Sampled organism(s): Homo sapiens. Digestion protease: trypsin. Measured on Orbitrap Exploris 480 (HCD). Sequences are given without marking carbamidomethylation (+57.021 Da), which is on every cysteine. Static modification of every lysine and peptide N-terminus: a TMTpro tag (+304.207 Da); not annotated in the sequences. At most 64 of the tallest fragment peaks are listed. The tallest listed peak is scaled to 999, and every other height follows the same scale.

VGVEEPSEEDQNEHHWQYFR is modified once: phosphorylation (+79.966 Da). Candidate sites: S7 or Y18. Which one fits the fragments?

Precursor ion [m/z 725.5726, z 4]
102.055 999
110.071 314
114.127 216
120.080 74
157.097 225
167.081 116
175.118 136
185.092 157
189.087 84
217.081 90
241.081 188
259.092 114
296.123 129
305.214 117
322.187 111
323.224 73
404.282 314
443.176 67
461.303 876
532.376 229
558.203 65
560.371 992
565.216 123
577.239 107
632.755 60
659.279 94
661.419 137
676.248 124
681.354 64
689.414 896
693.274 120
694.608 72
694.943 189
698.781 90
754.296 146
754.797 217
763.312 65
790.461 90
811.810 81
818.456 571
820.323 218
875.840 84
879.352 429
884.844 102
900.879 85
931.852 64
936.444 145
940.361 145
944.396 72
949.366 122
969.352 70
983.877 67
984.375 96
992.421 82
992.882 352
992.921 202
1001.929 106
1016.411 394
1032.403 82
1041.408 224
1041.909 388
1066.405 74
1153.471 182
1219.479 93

The location is Y18: VGVEEPSEEDQNEHHWQY[Phospho]FR. There is a fit between y11 2+ at 820.323, y5 at 879.352 and y6 at 1016.411 and Y18, and none between y11 2+ at 820.323, y5 at 879.352 and y6 at 1016.411 and S7.

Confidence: 99%
Ion assignments: 102.055 -> imm E, 110.071 -> imm H, 120.080 -> imm F, 157.097 -> int. GV, 167.081 -> int. PS-H2O, 175.118 -> y1, 185.092 -> int. PS, 189.087 -> int. SE-CO, 217.081 -> int. SE, 241.081 -> int. EE-H2O, 259.092 -> int. EE, 305.214 -> tag ion, 322.187 -> y2, 404.282 -> b1, 443.176 -> int. EEPS, 461.303 -> b2, 532.376 -> a3, 558.203 -> int. PSEED, 560.371 -> b3, 565.216 -> y3, 577.239 -> y7 2+, 632.755 -> y8-H2O 2+, 661.419 -> a4, 676.248 -> y4-NH3, 689.414 -> b4, 693.274 -> y4, 694.608 -> y15 3+, 698.781 -> y9 2+, 754.296 -> y10-NH3 2+, 754.797 -> y10-NH3 2+ 13C, 790.461 -> a5, 811.810 -> y11-NH3 2+, 818.456 -> b5, 820.323 -> y11 2+, 875.840 -> y12-H2O 2+, 879.352 -> y5, 884.844 -> y12 2+, 940.361 -> y13-H2O 2+, 949.366 -> y13 2+, 983.877 -> y14-H2O 2+, 984.375 -> y14-NH3 2+, 992.882 -> y14 2+, 1016.411 -> y6, 1032.403 -> y15-H2O 2+, 1041.408 -> y15 2+, 1041.909 -> y15 2+ 13C, 1153.471 -> y7